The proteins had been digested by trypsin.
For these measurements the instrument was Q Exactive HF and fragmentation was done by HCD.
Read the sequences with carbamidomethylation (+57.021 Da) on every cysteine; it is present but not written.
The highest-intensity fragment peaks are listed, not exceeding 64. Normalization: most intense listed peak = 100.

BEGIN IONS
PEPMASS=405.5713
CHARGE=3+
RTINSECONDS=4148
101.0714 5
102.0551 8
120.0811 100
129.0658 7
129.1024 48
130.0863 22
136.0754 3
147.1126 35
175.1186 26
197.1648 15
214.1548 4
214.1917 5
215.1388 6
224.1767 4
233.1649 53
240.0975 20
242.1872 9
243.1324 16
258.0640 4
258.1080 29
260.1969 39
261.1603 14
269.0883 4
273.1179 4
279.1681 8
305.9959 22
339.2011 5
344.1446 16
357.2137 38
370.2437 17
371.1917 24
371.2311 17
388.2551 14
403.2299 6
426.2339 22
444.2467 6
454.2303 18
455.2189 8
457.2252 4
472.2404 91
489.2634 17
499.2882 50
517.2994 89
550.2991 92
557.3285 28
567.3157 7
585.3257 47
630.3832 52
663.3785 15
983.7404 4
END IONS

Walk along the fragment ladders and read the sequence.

Neutral mass 1213.692 Da (precursor m/z 405.5713, 3+).

The y ladder begins at 19.018 (water plus a proton) and is read from the C-terminus:
y1 147.1126: +128.0948 = K
y2 260.1969: +113.0843 = L/I
y3 388.2551: +128.0582 = Q
y4 517.2994: +129.0443 = E
y5 630.3832: +113.0838 = L/I
Gap from the last y ion to MH+: 584.32 = residues left unassigned

b series, read from the N-terminus, starting from a proton (1.007):
b2 242.1872: +241.1799 = a mass that would fit K + L/I
b3 357.2137: +115.0265 = D
b4 472.2404: +115.0267 = D
b5 585.3257: +113.0853 = L/I

So far the sequence reads <241.1799>DDLLEQLK, with masses in place of the unread parts. Any L could be I.

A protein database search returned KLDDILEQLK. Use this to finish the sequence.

241.1799 Da is KL, whose residues add up to 241.179.
Its calculated mass is 1213.692 Da, and the precursor gives 1213.692.

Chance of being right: 99%
Annotation: 101.0714 (Imm-Q), 102.0551 (Imm-E), 129.1024 (y1-H2O), 130.0863 (y1-NH3), 147.1126 (y1), 214.1917 (a2), 215.1388 (internal-LE-CO), 224.1767 (b2-H2O), 240.0975 (internal-EQ-H2O), 242.1872 (b2), 243.1324 (internal-LE), 258.1080 (internal-EQ), 260.1969 (y2), 339.2011 (b3-H2O), 344.1446 (internal-LDD), 357.2137 (b3), 370.2437 (y3-H2O), 371.1917 (internal-LEQ), 371.2311 (y3-NH3), 388.2551 (y3), 444.2467 (a4), 454.2303 (b4-H2O), 455.2189 (b4-NH3), 472.2404 (b4), 499.2882 (y4-H2O), 517.2994 (y4), 557.3285 (a5), 567.3157 (b5-H2O), 585.3257 (b5), 630.3832 (y5)